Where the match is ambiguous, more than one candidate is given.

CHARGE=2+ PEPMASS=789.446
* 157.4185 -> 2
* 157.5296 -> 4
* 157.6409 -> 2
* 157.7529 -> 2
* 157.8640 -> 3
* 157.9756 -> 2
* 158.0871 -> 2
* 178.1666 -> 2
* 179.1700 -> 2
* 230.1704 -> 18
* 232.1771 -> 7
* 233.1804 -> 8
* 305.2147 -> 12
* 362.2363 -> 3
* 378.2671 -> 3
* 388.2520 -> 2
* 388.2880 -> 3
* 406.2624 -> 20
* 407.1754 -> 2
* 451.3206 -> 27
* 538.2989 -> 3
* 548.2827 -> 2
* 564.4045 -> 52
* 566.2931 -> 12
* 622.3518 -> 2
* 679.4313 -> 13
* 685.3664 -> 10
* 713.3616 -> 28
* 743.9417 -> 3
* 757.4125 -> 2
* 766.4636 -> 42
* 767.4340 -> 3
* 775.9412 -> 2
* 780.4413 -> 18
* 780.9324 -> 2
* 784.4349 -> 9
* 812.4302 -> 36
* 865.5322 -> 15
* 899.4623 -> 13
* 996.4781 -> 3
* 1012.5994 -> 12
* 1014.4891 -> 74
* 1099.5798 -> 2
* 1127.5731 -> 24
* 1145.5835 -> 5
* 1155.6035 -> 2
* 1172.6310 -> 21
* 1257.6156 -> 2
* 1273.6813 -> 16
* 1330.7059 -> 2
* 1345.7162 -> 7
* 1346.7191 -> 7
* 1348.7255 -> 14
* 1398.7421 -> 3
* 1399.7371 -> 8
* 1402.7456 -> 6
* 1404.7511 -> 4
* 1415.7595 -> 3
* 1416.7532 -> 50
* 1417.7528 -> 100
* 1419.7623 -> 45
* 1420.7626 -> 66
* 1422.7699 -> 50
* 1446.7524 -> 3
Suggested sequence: [TMTpro]-TC[Carbamidomethyl]FVSDLK[TMTpro]
Chance of being right: 99%
Formula: C58[13C]14H118N12[15N]4O20S
Backbone bonds with an ion: 7 of 7
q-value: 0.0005
Protein's organism: Mus musculus
Measured neutral mass: 1576.877 Da
Order not shown by the fragments: none
Assignments:
* 157.4185 -> 2 [?]
* 157.5296 -> 4 [?]
* 157.6409 -> 2 [?]
* 157.7529 -> 2 [?]
* 157.8640 -> 3 [?]
* 157.9756 -> 2 [?]
* 158.0871 -> 2 [?]
* 178.1666 -> 2 [?]
* 179.1700 -> 2 [?]
* 230.1704 -> 18 [?]
* 232.1771 -> 7 [?]
* 233.1804 -> 8 [?]
* 305.2147 -> 12 [cleaved tag]
* 362.2363 -> 3 [?]
* 378.2671 -> 3 [a1]
* 388.2520 -> 2 [?]
* 388.2880 -> 3 [?]
* 406.2624 -> 20 [b1]
* 407.1754 -> 2 [internal C[Carbamidomethyl]FV]
* 451.3206 -> 27 [y1]
* 538.2989 -> 3 [a2]
* 548.2827 -> 2 [b2-H2O]
* 564.4045 -> 52 [y2]
* 566.2931 -> 12 [b2]
* 622.3518 -> 2 [?]
* 679.4313 -> 13 [y3]
* 685.3664 -> 10 [a3]
* 713.3616 -> 28 [b3]
* 743.9417 -> 3 [?]
* 757.4125 -> 2 [?]
* 766.4636 -> 42 [y4]
* 767.4340 -> 3 [?]
* 775.9412 -> 2 [?]
* 780.4413 -> 18 [precursor-H2O²⁺]
* 780.9324 -> 2 [precursor-NH3²⁺]
* 784.4349 -> 9 [a4]
* 812.4302 -> 36 [b4]
* 865.5322 -> 15 [y5]
* 899.4623 -> 13 [b5]
* 996.4781 -> 3 [b6-H2O]
* 1012.5994 -> 12 [y6]
* 1014.4891 -> 74 [b6]
* 1099.5798 -> 2 [a7]
* 1127.5731 -> 24 [b7]
* 1145.5835 -> 5 [?]
* 1155.6035 -> 2 [y7-NH3]
* 1172.6310 -> 21 [y7]
* 1257.6156 -> 2 [?]
* 1273.6813 -> 16 [?]
* 1330.7059 -> 2 [?]
* 1345.7162 -> 7 [?]
* 1346.7191 -> 7 [?]
* 1348.7255 -> 14 [?]
* 1398.7421 -> 3 [?]
* 1399.7371 -> 8 [?]
* 1402.7456 -> 6 [?]
* 1404.7511 -> 4 [?]
* 1415.7595 -> 3 [?]
* 1416.7532 -> 50 [?]
* 1417.7528 -> 100 [?]
* 1419.7623 -> 45 [?]
* 1420.7626 -> 66 [?]
* 1422.7699 -> 50 [?]
* 1446.7524 -> 3 [?]

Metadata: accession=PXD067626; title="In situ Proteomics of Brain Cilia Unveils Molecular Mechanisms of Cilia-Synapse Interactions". The sample was taken from Mus musculus. The sample was digested using trypsin. Note that fragmentation was by HCD.